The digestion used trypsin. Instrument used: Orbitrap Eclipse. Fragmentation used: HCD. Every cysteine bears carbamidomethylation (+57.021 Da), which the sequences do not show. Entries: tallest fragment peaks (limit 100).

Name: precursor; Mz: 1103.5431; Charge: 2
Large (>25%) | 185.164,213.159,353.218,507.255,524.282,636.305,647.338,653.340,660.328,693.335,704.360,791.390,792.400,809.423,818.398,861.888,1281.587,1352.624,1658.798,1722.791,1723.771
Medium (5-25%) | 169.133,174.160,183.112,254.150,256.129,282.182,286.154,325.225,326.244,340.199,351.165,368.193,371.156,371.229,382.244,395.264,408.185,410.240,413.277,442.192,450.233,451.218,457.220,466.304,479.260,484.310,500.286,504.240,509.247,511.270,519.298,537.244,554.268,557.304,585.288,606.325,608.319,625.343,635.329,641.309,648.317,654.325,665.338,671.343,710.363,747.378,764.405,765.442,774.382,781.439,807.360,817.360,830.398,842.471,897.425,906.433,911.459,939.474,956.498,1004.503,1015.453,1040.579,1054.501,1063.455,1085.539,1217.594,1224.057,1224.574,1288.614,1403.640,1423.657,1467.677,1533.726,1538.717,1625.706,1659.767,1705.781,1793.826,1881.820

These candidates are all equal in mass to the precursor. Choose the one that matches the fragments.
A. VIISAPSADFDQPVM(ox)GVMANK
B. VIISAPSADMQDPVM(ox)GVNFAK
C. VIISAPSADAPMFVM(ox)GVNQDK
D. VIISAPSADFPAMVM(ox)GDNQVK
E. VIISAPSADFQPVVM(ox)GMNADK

Choose C, VIISAPSADAPMFVM(ox)GVNQDK.

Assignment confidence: confident
Ions assigned:
y(4) 504.240
y(6) 660.328
y(7) 807.360
y(8) 906.433
y(11) 1281.587
y(11)++ 641.309
y(12) 1352.624
y(13) 1467.677
y(14) 1538.717
y(15) 1625.706
y(16) 1722.791
y(16)++ 861.888
y(17) 1793.826
y(17)++ 897.425
b(2) 213.159
b(3) 326.244
b(4) 413.277
b(5) 484.310
y(5)-H2O 585.288
y(11)-CH4SO 1217.594
y(16)-NH3 1705.781
b(4)-H2O 395.264
b(5)-H2O 466.304
a(2) 185.164
internal-SAP 256.129
internal-PSAD 371.156
internal-PSADA 442.192